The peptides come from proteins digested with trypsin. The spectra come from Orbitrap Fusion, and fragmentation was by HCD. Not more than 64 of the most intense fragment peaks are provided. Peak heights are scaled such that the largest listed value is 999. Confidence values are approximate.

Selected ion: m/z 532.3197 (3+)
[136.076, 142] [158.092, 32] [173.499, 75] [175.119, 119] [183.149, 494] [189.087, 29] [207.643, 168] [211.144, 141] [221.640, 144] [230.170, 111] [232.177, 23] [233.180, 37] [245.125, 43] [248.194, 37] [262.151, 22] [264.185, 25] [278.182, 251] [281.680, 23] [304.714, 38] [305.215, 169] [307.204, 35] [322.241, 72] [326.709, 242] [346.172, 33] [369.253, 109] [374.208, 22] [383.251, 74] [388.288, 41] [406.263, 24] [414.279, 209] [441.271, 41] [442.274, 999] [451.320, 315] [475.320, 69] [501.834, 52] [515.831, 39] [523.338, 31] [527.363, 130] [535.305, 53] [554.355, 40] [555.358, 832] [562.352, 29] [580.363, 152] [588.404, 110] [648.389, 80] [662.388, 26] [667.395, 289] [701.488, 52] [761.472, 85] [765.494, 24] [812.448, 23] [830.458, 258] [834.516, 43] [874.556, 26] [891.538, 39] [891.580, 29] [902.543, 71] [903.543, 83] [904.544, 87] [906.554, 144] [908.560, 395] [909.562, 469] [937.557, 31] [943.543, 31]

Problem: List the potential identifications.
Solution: (tmtpro)-HLPIYSEK(tmtpro) - 0.99

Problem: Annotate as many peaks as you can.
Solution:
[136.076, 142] [Y immonium] [158.092, 32] [?] [173.499, 75] [?] [175.119, 119] [?] [183.149, 494] [internal LP-CO] [189.087, 29] [?] [207.643, 168] [?] [211.144, 141] [internal LP] [221.640, 144] [b1²⁺] [230.170, 111] [?] [232.177, 23] [?] [233.180, 37] [?] [245.125, 43] [?] [248.194, 37] [?] [262.151, 22] [?] [264.185, 25] [?] [278.182, 251] [b2²⁺] [281.680, 23] [y2-H2O²⁺] [304.714, 38] [?] [305.215, 169] [tag ion] [307.204, 35] [?] [322.241, 72] [?] [326.709, 242] [b3²⁺] [346.172, 33] [?] [369.253, 109] [?] [374.208, 22] [internal PIY] [383.251, 74] [b4²⁺] [388.288, 41] [?] [406.263, 24] [?] [414.279, 209] [a1] [441.271, 41] [?] [442.274, 999] [b1] [451.320, 315] [y1] [475.320, 69] [?] [501.834, 52] [?] [515.831, 39] [?] [523.338, 31] [?] [527.363, 130] [a2] [535.305, 53] [?] [554.355, 40] [?] [555.358, 832] [b2] [562.352, 29] [y2-H2O] [580.363, 152] [y2] [588.404, 110] [?] [648.389, 80] [?] [662.388, 26] [?] [667.395, 289] [y3] [701.488, 52] [?] [761.472, 85] [?] [765.494, 24] [b4] [812.448, 23] [y4-H2O] [830.458, 258] [y4] [834.516, 43] [?] [874.556, 26] [?] [891.538, 39] [?] [891.580, 29] [?] [902.543, 71] [?] [903.543, 83] [?] [904.544, 87] [?] [906.554, 144] [?] [908.560, 395] [?] [909.562, 469] [?] [937.557, 31] [?] [943.543, 31] [y5]